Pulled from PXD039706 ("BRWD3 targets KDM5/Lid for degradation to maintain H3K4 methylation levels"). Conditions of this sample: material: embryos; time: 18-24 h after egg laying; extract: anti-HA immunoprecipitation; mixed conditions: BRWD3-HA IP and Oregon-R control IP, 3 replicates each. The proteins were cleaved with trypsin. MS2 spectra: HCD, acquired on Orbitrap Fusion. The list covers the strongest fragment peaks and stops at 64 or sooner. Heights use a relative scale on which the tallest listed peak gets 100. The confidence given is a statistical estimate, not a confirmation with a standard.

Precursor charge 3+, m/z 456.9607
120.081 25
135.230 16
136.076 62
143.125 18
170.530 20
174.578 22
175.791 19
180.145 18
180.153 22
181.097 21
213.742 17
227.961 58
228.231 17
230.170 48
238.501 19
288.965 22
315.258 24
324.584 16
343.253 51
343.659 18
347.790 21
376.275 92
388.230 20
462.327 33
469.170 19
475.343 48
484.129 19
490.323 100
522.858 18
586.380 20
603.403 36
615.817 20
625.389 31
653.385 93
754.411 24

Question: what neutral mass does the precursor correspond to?
Neutral mass = 3 × (m/z − 1.00728) = 1367.860 Da.

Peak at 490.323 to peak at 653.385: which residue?
That is a gap of 163.062, so it matches tyrosine (Y) (residue mass 163.063).

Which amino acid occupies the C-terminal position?
Lysine (K)

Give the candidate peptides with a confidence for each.
* (+229.16)-LFYLQVK(+229.16) [99%]

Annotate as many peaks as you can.
mz,ion
120.081,imm. F
136.076,imm. Y
230.170,tag ion
315.258,a(1)
343.253,b(1)
376.275,y(1)
462.327,a(2)
475.343,y(2)
490.323,b(2)
586.380,y(3)-NH3
603.403,y(3)
625.389,a(3)
653.385,b(3)

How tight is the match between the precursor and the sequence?
The calculated m/z comes out at 456.9600, for an error of +1.5 ppm.

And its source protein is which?
Moesin/ezrin/radixin homolog 1 (Moe, P46150), residues 102 to 108 (shared; other genes: 1).

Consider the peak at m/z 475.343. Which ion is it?
m/z 475.343 is y(2): the last 2 residues (VK), charge 1+.